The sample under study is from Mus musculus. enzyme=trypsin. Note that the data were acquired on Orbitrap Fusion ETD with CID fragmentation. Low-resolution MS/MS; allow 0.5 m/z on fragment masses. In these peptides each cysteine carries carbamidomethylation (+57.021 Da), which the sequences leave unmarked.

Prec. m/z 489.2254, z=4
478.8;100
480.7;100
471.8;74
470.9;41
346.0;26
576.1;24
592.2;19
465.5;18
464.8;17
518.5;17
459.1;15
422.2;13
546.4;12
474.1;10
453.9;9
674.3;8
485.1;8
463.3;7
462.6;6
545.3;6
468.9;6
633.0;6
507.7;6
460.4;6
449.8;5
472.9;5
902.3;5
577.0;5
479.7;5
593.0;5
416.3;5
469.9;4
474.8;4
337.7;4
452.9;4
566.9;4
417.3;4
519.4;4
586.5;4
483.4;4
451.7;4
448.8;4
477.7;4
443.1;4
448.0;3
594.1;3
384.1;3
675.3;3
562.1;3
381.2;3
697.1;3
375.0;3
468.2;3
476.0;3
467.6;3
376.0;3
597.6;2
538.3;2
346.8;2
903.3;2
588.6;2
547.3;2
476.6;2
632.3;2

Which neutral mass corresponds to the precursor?
Neutral mass: 1952.872 Da; formula: (m/z − 1.00728) × 4.

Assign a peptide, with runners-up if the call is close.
{"(carb)-HHEDEIDHHSKEIER": "85%"}

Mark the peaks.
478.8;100 n/a
480.7;100 n/a
471.8;74 n/a
470.9;41 n/a
346.0;26 y8^3 or b5^2
576.1;24 y9^2
592.2;19 y14^3
465.5;18 n/a
464.8;17 n/a
518.5;17 y8^2
459.1;15 n/a
422.2;13 y10^3
546.4;12 y4
474.1;10 n/a
453.9;9 n/a
674.3;8 y5
485.1;8 precursor-H2O^4
463.3;7 n/a
462.6;6 n/a
545.3;6 n/a
468.9;6 n/a
633.0;6 n/a
507.7;6 n/a
460.4;6 n/a
449.8;5 n/a
472.9;5 n/a
902.3;5 n/a
577.0;5 n/a
479.7;5 n/a
593.0;5 n/a
416.3;5 n/a
469.9;4 n/a
474.8;4 n/a
337.7;4 n/a
452.9;4 n/a
566.9;4 n/a
417.3;4 n/a
519.4;4 n/a
586.5;4 n/a
483.4;4 n/a
451.7;4 n/a
448.8;4 n/a
477.7;4 n/a
443.1;4 n/a
448.0;3 n/a
594.1;3 n/a
384.1;3 n/a
675.3;3 y5 13C
562.1;3 n/a
381.2;3 n/a
697.1;3 n/a
375.0;3 n/a
468.2;3 n/a
476.0;3 n/a
467.6;3 n/a
376.0;3 n/a
597.6;2 n/a
538.3;2 n/a
346.8;2 n/a
903.3;2 n/a
588.6;2 n/a
547.3;2 y4 13C
476.6;2 n/a
632.3;2 n/a

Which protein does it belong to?
ATPase inhibitor, mitochondrial (Atp5if1, O35143), residues 73 to 87.

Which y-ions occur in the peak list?
y4, y5, y8, y9, y10 and y14.

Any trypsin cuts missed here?
Cleavage was missed after K11, for a total of 1.

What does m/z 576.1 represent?
The peak at m/z 576.1 is the ion y9^2, which here means the last 9 residues (DHHSKEIER), charge 2+.